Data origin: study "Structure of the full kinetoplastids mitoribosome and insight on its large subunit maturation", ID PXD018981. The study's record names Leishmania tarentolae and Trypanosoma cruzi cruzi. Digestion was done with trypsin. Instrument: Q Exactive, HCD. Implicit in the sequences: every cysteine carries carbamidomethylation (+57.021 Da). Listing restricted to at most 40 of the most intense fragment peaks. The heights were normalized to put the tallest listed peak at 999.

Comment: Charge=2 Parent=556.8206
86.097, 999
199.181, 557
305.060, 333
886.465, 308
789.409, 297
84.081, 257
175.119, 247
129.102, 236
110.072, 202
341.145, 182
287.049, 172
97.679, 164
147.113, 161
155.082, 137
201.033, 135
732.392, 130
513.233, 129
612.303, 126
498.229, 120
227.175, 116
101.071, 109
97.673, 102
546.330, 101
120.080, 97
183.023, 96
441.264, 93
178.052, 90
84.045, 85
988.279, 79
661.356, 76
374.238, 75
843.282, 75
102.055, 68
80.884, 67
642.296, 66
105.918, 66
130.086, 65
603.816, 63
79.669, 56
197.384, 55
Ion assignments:
84.045 → imm(Q-NH3)
84.081 → imm(K-NH3)
86.097 → imm(L/I)
101.071 → imm(Q)
129.102 → y1-H2O
130.086 → y1-NH3
147.113 → y1
155.082 → PG internal
199.181 → a2
227.175 → b2
341.145 → PGAD internal
374.238 → y3
513.233 → PGADTA internal
546.330 → y5
661.356 → y6
732.392 → y7
789.409 → y8
886.465 → y9
Best candidate: LIPGADTAVQK
Probability: 99%
Modified residues: none; Mass error: +2.6 ppm; Share of listed intensity explained: 61%; Cleavages seen: 7 of 10; Source protein: Uncharacterized protein (LtaPh_3543600, A0A640KT76); Protein positions: 204-214; Species: Leishmania tarentolae